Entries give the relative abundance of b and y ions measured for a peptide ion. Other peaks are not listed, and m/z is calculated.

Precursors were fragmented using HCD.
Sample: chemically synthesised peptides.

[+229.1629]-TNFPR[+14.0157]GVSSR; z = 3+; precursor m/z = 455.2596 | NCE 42
175.119	41	y1
262.151	4	y2
331.218	23	b1
349.183	15	y3
386.725	8	y7 2+
430.253	4	b5 2+
445.261	100	b2
448.251	10	y4
458.764	6	b6 2+
460.259	5	y8 2+
505.273	63	y5
508.298	4	b7 2+
517.281	5	y9 2+
551.814	6	b8 2+
592.329	40	b3
595.330	12	b9 2+

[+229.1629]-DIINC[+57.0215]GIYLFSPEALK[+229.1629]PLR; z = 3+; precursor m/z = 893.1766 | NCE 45
175.119	26	y1
288.203	1	y2
345.197	100	b1
371.760	1	y4 2+
385.256	21	y3
458.281	70	b2
463.821	3	y6 2+
571.365	45	b3
576.869	4	y8 2+
620.385	2	y9 2+
685.408	20	b4
742.514	3	y4
845.439	10	b5
902.460	34	b6
926.635	6	y6
1015.544	11	b7
1055.677	1	y7
1152.730	9	y8
1178.608	3	b8
1239.762	5	y9
1386.831	4	y10
1499.915	1	y11
1662.978	1	y12

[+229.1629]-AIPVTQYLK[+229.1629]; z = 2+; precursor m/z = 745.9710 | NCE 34
301.207	70	b1
376.276	24	y1
414.291	91	b2
489.360	13	y2
511.344	2	b3
539.329	6	y7 2+
595.871	4	y8 2+
610.413	9	b4
652.423	16	y3
711.460	5	b5
780.482	9	y4
839.519	6	b6
881.529	20	y5
980.598	5	y6
1002.582	7	b7
1077.651	100	y7
1115.666	5	b8
1190.735	10	y8

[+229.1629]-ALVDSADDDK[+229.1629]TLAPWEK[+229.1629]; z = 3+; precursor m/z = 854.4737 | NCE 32
301.207	25	b1
376.276	35	y1
394.729	4	y4 2+
414.291	25	b2
430.247	1	y5 2+
505.318	14	y2
513.360	18	b3
628.387	52	b4
691.398	7	y3
715.419	13	b5
715.942	88	y8 2+
744.901	15	b10 2+
773.456	51	y9 2+
788.450	100	y4
795.425	25	b11 2+
830.969	39	y10 2+
851.967	42	b12 2+
859.488	33	y5
887.485	89	b13 2+
888.483	16	y11 2+
901.483	23	b7
924.001	5	y12 2+
936.012	3	b14 2+
967.517	42	y13 2+
972.572	13	y6
1016.510	29	b8
1025.031	21	y14 2+
1029.051	5	b15 2+
1073.619	7	y7
1074.565	20	y15 2+
1093.573	13	b16 2+
1131.107	17	y16 2+
1131.537	39	b9
1702.926	2	b12
1773.964	4	b13

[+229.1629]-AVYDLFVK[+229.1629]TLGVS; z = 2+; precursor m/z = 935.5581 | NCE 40
301.207	91	b1
400.276	48	b2
563.339	18	b3
678.366	100	b4
697.926	17	b8 2+
748.450	8	b9 2+
791.450	40	b5
804.992	2	b10 2+
833.529	14	y6
932.598	4	y7
938.518	30	b6
1037.587	12	b7
1079.666	2	y8
1192.750	1	y9

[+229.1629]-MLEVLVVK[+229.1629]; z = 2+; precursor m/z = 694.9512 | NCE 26
361.211	72	b1
376.276	93	y1
474.295	46	b2
475.344	95	y2
574.413	75	y3
603.337	96	b3
687.497	99	y4
702.406	100	b4
786.565	68	y5
815.490	81	b5
914.558	87	b6
915.608	72	y6
1013.627	63	b7
1028.692	69	y7

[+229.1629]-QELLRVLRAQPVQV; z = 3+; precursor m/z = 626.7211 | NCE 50
118.086	14	y1
246.145	14	y2
358.229	39	b1
435.274	27	b5 2+
442.266	6	y4
484.808	9	b6 2+
487.271	100	b2
541.350	17	b7 2+
600.355	52	b3
619.401	7	b8 2+
654.919	50	b9 2+
696.446	52	y12 2+
713.440	16	b4
910.547	9	y8
1009.615	4	y9

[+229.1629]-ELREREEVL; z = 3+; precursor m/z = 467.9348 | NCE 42
132.102	55	y1
231.170	12	y2
314.703	24	b3 2+
359.213	100	b1
360.213	14	y3
379.224	16	b4 2+
457.274	10	b5 2+
465.754	43	y7 2+
472.297	20	b2
521.796	7	b6 2+
522.296	40	y8 2+
586.317	7	b7 2+
645.357	8	y5
757.441	4	b4
774.399	5	y6

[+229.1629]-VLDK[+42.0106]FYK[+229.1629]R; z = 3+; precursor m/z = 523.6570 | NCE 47
175.119	75	y1
266.692	6	y2 2+
329.239	61	b1
348.224	5	y3 2+
421.758	5	y4 2+
442.323	33	b2
506.811	49	y5 2+
557.350	100	b3
620.866	10	y7 2+
697.926	11	b7 2+
727.455	37	b4
874.524	15	b5
1127.641	5	y6
1240.725	9	y7

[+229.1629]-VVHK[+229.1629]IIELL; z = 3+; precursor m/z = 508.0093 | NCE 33
132.102	8	y1
245.186	13	y2
283.187	16	b3 2+
329.239	4	b1
428.307	9	b2
461.816	53	b4 2+
518.358	43	b5 2+
565.366	1	b3
574.900	32	b6 2+
639.421	100	b7 2+
695.963	12	b8 2+
957.655	1	y6